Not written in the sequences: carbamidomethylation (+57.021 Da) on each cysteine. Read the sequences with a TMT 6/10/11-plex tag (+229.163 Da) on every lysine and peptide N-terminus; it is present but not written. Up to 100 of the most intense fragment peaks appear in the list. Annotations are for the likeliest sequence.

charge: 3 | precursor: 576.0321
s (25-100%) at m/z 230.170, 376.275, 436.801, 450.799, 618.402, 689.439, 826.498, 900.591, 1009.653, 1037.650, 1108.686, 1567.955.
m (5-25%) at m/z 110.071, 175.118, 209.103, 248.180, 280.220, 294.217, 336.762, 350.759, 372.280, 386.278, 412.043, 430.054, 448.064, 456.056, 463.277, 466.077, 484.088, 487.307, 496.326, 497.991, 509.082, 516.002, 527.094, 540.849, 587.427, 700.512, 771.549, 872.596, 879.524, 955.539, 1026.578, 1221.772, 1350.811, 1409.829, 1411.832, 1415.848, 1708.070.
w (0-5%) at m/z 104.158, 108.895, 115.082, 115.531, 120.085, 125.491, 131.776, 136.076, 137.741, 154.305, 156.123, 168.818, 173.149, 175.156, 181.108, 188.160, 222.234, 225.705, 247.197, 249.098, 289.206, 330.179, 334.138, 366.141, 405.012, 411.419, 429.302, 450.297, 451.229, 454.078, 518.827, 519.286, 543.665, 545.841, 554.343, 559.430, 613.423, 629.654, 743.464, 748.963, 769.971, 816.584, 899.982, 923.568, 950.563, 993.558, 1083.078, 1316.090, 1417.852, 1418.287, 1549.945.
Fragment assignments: 110.071 (H immonium); 230.170 (cleaved tag); 350.759 (b2++); 376.275 (y1); 386.278 (b3++); 429.302 (y2-H2O); 450.799 (b4++); 451.229 (IEHA internal); 700.512 (b2); 771.549 (b3); 826.498 (y5); 872.596 (a4); 900.591 (b4); 955.539 (y6); 1026.578 (y7); 1350.811 (b8)
Possible identities:
* LKAEIEHAK, probability 0.75
* KLAEIEHAK, probability 0.05

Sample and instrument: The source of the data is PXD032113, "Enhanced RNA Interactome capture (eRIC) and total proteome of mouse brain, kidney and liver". Sample species: Mus musculus. The sample: strain: C57BL/6J; genotype: wild type. The protease used was trypsin. Acquired on Orbitrap Fusion Lumos.